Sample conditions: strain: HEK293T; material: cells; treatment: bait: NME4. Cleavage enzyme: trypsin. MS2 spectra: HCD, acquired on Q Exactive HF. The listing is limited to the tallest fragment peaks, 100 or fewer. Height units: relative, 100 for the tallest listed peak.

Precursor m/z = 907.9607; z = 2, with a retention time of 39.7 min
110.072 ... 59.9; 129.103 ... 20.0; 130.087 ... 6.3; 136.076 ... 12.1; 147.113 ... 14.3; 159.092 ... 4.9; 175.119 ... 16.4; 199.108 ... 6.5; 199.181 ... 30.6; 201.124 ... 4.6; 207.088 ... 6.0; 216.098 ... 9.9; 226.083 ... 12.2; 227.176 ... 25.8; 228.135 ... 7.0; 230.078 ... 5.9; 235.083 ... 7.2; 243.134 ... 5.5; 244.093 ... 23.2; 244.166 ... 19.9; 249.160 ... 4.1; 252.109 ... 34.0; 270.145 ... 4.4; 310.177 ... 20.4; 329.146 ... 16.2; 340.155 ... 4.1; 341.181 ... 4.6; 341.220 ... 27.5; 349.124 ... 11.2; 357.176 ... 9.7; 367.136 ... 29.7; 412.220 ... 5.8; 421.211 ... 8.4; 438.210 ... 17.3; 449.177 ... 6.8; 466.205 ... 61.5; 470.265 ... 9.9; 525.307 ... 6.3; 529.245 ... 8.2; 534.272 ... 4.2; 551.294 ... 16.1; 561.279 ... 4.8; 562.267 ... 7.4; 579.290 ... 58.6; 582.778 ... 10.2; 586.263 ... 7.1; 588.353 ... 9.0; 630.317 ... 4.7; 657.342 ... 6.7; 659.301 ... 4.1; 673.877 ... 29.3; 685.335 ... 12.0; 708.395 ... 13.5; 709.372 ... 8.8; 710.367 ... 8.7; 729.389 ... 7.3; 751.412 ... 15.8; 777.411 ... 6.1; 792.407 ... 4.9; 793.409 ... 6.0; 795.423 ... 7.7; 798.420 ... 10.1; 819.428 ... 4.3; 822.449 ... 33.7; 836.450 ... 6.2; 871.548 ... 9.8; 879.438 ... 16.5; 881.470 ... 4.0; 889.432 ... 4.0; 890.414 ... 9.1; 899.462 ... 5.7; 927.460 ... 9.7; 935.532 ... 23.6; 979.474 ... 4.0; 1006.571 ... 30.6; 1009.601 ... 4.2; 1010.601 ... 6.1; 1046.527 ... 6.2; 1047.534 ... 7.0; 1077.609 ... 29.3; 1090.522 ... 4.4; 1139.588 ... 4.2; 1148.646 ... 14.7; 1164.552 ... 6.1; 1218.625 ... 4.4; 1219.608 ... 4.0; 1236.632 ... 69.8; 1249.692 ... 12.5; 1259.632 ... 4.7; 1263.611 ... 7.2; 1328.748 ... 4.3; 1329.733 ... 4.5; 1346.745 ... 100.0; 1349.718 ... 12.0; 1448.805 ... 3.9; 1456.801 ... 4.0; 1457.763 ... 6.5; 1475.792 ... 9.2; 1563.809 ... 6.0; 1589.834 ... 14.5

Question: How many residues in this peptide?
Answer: 16 amino acid residues.

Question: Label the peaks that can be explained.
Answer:
1236.632 y11
466.205 b4
110.072 Imm-H
579.290 b5
252.109 b2
367.136 b3
310.177 y2
129.103 y1-H2O
438.210 a4
329.146 NDV internal
551.294 a5
147.113 y1
708.395 y6
136.076 Imm-Y
1349.718 y12
349.124 b3-H2O
582.778 b11^2
890.414 b8-H2O
421.211 y3-H2O
529.245 PTMAQ internal
562.267 b5-NH3
1263.611 b12
235.083 b2-NH3
586.263 PTMAQG internal
449.177 b4-NH3
130.087 y1-NH3
836.450 y7
1164.552 b11
1563.809 y14
561.279 b5-H2O
1218.625 y11-H2O
819.428 y7-NH3
1139.588 y10
1219.608 y11-NH3
979.474 b9

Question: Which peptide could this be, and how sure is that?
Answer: HNDVIPTMAQGVIEYK
Match confidence: 99%
Other candidates: none

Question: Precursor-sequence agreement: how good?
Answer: Calculation gives m/z 907.9589, hence an error of +2.0 ppm.

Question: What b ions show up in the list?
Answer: b2, b3, b4, b5, b9, b11 and b12.

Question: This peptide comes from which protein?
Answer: [Pyruvate dehydrogenase (acetyl-transferring)] kinase isozyme 1, mitochondrial (PDK1, Q15118), residues 149 to 164.